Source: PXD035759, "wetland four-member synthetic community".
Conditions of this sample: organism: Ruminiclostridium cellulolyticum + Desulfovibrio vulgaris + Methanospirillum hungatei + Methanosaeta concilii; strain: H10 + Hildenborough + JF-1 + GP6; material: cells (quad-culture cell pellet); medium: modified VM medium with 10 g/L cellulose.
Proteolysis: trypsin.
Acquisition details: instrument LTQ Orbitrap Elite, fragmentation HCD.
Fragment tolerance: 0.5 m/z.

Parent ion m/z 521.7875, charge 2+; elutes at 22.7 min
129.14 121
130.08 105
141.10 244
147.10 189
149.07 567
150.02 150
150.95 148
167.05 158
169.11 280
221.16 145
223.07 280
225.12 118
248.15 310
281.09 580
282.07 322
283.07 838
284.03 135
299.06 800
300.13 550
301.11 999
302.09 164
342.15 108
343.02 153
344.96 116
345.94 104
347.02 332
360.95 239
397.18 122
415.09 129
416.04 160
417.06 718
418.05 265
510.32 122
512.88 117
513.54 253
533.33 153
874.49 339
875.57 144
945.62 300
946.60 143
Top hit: PANNIWVTK, 99%
Molecular formula: C48H75N13O13
Monoisotopic mass: 1041.5607 Da
Precursor mass error: -0.3 ppm
Matched intensity: 30%
Bonds covered: 7 of 8
Taxon: Ruminiclostridium cellulolyticum
Order not fixed by the main ion series: W6-V7
Explained peaks: 147.10 (y1+); 248.15 (y2+); 533.33 (y4+); 874.49 (y7+); 945.62 (y8+); 169.11 (b2+); 283.07 (b3+); 397.18 (b4+); 510.32 (b5+); 129.14 (y1-H2O+); 141.10 (a2+); 512.88 (prec-H2O++); 875.57 (y7+ 13C); 946.60 (y8+ 13C)